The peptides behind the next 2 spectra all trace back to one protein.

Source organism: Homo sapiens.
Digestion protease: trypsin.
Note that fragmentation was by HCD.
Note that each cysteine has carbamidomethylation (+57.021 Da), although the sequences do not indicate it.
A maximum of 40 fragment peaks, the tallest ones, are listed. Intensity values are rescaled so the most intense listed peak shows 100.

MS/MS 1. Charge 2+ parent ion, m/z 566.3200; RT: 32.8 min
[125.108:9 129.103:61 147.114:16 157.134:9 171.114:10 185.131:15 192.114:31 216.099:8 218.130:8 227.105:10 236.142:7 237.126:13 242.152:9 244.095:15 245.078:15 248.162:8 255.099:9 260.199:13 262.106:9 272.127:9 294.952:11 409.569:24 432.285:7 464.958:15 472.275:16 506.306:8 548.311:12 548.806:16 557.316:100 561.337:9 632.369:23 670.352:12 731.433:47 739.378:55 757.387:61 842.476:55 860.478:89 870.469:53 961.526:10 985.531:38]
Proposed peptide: [Acetyl]-KTEVAEALTK (secure)
Interpreted peaks: 129.103 -> y(1)-H2O, 147.114 -> y(1), 157.134 -> internal AL-CO, 171.114 -> b(1), 185.131 -> internal AL, 248.162 -> y(2), 272.127 -> internal AEA, 432.285 -> y(4), 557.316 -> p-H2O++, 632.369 -> y(6), 731.433 -> y(7), 842.476 -> y(8)-H2O, 860.478 -> y(8), 961.526 -> y(9), 985.531 -> b(9)

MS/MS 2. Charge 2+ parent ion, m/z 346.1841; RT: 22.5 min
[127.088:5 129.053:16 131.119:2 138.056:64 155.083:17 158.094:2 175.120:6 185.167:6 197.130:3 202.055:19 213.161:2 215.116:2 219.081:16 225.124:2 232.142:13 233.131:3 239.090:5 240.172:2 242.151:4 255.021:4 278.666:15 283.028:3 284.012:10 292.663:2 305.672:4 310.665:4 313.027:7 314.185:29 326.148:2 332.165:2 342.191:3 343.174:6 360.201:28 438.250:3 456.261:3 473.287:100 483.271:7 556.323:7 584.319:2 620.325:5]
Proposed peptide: AM[Oxidation]LQGR (secure)
Interpreted peaks: 155.083 -> b(2)-CH4SO, 158.094 -> y(1)-NH3, 175.120 -> y(1), 215.116 -> y(2)-NH3, 219.081 -> b(2), 232.142 -> y(2), 242.151 -> internal LQ, 278.666 -> y(5)-CH4SO++, 310.665 -> y(5)++, 314.185 -> p-CH4SO++, 332.165 -> b(3), 342.191 -> y(3)-H2O, 343.174 -> y(3)-NH3, 360.201 -> y(3), 456.261 -> y(4)-NH3, 473.287 -> y(4), 556.323 -> y(5)-CH4SO, 620.325 -> y(5)

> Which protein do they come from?
Putative ciliary rootlet coiled-coil protein-like 1 protein (CROCCP2, Q86T23).

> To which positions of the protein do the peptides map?
KTEVAEALTK (6-15), AMLQGR (70-75).

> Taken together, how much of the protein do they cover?
covered=16; length=111 residues; coverage=14%